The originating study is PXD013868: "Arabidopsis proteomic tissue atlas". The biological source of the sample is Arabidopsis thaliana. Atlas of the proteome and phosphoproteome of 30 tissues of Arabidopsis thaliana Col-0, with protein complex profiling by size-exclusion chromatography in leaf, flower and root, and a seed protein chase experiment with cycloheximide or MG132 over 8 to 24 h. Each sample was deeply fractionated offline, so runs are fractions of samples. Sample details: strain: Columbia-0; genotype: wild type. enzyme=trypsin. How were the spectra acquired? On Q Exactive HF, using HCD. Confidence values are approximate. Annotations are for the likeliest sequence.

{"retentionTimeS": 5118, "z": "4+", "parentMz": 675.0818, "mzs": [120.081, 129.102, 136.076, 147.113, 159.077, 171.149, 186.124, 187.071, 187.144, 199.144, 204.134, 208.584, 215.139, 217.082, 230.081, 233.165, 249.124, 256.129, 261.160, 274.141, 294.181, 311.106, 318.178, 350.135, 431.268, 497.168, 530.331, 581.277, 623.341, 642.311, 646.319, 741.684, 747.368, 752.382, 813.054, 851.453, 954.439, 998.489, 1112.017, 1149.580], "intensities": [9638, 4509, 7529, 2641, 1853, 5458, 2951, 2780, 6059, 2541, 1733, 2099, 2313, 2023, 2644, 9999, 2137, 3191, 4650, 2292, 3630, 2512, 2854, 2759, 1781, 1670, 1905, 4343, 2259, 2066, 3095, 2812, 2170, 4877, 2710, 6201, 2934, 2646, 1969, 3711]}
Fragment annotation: y(1) +K at 147.113 | y(2) +G at 204.134 | y(3) +N at 318.178 | y(5) +VI at 530.331 | y(16)^2+ at 954.439 | y(19)^2+ +SEV at 1112.017 | y(19)^3+ at 741.684 | y(21)^3+ +TL at 813.054 | b(2) +IF at 261.160 | y(1)-H2O at 129.102 | y(2)-H2O at 186.124 | a(2) at 233.165 | imm. F at 120.081
Peptide: IFTLSEVSEHNQAHDC(+57.02)WIVINGK
Probability: 0.90
Mass error: -1.3 ppm; Backbone bonds with an ion: 7 of 22; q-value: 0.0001; Source protein: Cytochrome b5 isoform B (CYTB5-B, O48845); Position in protein: 7-29; Observed mass: 2696.298 Da; Order not fixed by the main ion series: I1-F2, T3-L4, S5-V7, S8-I18, V19-I20